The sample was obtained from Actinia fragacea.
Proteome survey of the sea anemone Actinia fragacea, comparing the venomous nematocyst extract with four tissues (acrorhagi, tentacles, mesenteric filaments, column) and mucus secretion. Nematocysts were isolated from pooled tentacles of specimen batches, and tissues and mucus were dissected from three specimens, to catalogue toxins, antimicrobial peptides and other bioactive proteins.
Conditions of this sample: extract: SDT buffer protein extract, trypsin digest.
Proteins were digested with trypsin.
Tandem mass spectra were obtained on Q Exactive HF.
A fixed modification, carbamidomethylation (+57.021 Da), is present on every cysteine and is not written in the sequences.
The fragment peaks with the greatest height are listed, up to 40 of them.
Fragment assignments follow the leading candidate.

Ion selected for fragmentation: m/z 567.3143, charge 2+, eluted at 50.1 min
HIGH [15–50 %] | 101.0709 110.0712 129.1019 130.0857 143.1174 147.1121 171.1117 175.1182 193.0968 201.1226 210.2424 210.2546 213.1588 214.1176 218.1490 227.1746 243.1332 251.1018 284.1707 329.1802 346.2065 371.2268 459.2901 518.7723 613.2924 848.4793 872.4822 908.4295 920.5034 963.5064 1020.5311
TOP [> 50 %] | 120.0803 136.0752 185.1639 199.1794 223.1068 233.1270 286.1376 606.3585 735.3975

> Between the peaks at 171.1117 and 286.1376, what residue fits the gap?
Taking the difference yields 115.0259, in agreement with aspartate (D), residue mass 115.0269.

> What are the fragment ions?
147.1121 [y1+]; 218.1490 [y2+]; 346.2065 [y3+]; 459.2901 [y4+]; 606.3585 [y5+]; 735.3975 [y6+]; 848.4793 [y7+]; 963.5064 [y8+]; 1020.5311 [y9+]; 171.1117 [b2+]; 286.1376 [b3+]; 129.1019 [y1-H2O+]; 130.0857 [y1-NH3+]; 201.1226 [y2-NH3+]; 329.1802 [y3-NH3+]; 143.1174 [a2+]; 243.1332 [internal LE]; 101.0709 [imm. Q]; 120.0803 [imm. F]

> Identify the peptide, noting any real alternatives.
LGDLEFIQAK
Confidence: 99%

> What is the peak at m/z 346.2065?
At m/z 346.2065 the ion is y3+, which denotes the last 3 residues (QAK), charge 1+.